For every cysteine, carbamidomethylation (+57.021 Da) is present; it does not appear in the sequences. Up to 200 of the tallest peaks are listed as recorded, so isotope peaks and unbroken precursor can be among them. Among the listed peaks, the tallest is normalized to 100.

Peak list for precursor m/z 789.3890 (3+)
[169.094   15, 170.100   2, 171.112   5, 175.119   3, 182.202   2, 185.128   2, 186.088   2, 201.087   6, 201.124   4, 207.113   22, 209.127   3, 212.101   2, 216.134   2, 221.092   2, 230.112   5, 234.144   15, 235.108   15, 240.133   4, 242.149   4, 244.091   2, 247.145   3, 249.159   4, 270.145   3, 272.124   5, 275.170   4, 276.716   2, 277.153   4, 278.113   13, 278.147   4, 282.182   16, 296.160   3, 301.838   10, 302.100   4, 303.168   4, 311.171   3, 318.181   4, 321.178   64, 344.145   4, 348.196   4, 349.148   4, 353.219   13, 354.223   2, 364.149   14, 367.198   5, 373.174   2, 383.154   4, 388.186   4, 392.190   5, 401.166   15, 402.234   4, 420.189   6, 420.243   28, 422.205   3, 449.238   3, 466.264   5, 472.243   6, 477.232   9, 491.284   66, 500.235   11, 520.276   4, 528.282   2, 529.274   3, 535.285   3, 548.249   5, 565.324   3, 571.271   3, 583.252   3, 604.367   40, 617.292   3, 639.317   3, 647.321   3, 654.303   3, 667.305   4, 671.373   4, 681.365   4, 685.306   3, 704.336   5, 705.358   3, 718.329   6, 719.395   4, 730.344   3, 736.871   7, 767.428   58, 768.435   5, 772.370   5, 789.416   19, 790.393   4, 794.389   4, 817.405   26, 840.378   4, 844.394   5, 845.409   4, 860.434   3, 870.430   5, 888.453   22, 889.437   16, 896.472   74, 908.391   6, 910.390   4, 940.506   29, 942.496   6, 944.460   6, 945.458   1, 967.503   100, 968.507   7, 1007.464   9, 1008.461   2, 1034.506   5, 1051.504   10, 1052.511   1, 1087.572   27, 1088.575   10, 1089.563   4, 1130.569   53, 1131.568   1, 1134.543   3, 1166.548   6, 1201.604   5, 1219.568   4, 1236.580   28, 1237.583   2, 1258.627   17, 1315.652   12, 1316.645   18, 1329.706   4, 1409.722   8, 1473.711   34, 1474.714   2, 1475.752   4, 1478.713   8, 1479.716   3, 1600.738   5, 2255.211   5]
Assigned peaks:
171.112,internal GL
185.128,internal LA
186.088,internal GGA
201.087,internal AE
207.113,internal AY-CO
216.134,y2-H2O
221.092,internal YG
234.144,y2
235.108,internal AY
242.149,internal GLA
247.145,internal VF
249.159,internal YI-CO
272.124,b3
277.153,internal YI
278.113,internal YGG
302.100,internal GDE
303.168,y3-H2O
318.181,internal FGL
321.178,y3
344.145,internal DEV
349.148,internal AYGG
364.149,internal YAE
383.154,b4-H2O
401.166,b4
402.234,y4-H2O
420.243,y4
472.243,a5
477.232,internal AEYI
491.284,y5
500.235,b5
604.367,y6
704.336,b7
767.428,y7
768.435,y7 13C
789.416,a8
817.405,b8
860.434,y17++
870.430,b9-H2O
888.453,b9
896.472,y8
967.503,y9
968.507,y9 13C
1051.504,b10
1052.511,b10 13C
1130.569,y10
1131.568,y10 13C
1201.604,y11
1236.580,b13
1237.583,b13 13C
1258.627,y12
1315.652,y13
1316.645,y13 13C
1478.713,y14
1479.716,y14 13C
First choice: VGDEVFGLAYGGAYAEYIAVSSK
Match confidence: 99%
Modified residues: none
Chemical formula: C109H160N24O35
Calculated monoisotopic mass: 2365.1478 Da
Explained intensity: 66%
Bonds covered: 19 of 22
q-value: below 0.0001
Source protein: Enoyl reductase (ER) domain-containing protein (SMACR_06578, A0A8S8ZW39)
Protein positions: 114-136
Taxon: Sordaria macrospora
Precursor neutral mass: 2365.145 Da
Order taken from the database: V1-D3, S22-K23

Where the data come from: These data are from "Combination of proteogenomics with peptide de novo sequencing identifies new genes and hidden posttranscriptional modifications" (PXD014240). In terms of species, the sample is from Sordaria macrospora. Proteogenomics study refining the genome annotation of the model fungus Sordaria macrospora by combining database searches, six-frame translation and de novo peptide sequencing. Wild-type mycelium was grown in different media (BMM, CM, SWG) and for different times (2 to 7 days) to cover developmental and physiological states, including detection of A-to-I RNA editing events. Sample details: strain: R19027 (wild type); genotype: wild type; genome: PRJNA391581; material: mycelium; time: 7 days; medium: BMM liquid medium; method: trypsin digestion, pH 8. The peptides come from proteins digested with trypsin.